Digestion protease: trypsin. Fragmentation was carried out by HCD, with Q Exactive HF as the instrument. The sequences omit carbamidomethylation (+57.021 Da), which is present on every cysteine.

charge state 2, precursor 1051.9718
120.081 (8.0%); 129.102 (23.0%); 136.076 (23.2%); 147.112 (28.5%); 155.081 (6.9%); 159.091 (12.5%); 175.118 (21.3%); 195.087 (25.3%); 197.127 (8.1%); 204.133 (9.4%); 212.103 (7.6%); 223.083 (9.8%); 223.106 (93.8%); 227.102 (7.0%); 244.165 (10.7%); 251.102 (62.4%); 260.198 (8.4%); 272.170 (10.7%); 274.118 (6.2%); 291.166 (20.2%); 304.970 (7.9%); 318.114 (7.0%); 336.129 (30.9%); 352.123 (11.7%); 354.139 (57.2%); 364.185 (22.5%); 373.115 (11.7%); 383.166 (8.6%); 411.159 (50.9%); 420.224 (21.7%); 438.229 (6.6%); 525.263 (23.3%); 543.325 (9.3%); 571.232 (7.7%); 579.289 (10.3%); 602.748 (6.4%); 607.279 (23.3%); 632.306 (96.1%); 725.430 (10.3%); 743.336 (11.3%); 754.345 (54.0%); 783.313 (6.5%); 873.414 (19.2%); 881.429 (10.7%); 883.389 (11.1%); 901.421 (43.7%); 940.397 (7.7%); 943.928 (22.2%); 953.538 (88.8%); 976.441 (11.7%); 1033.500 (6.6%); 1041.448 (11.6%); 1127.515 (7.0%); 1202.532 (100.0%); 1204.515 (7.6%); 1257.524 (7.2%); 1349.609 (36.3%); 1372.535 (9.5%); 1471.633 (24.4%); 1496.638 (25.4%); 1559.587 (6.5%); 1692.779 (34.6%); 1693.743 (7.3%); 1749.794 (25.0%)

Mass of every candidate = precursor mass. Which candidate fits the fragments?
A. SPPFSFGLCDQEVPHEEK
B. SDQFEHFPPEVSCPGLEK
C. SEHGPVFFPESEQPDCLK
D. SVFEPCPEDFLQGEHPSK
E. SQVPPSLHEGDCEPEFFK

(C)
Count the b and y ions that match: 1 for A, 1 for B, 17 for C, 2 for D and 3 for E.

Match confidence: very high, 99%
Identified fragments:
- 120.081: Imm-F
- 129.102: y1-H2O
- 147.112: y1
- 155.081: int(GP)
- 195.087: int(HG)
- 197.127: int(PV)
- 227.102: int(PE)
- 260.198: y2
- 274.118: int(CL)
- 336.129: b3-H2O
- 354.139: b3
- 373.115: int(PDC)
- 383.166: a4
- 411.159: b4
- 420.224: y3
- 571.232: int(PESEQ)
- 579.289: a6
- 607.279: b6
- 632.306: y5
- 743.336: y6-NH3
- 754.345: b7
- 883.389: b8-H2O
- 901.421: b8
- 943.928: y16^2+
- 976.441: y8
- 1127.515: b10
- 1202.532: y10
- 1349.609: y11
- 1471.633: b13
- 1496.638: y12
- 1692.779: y14
- 1749.794: y15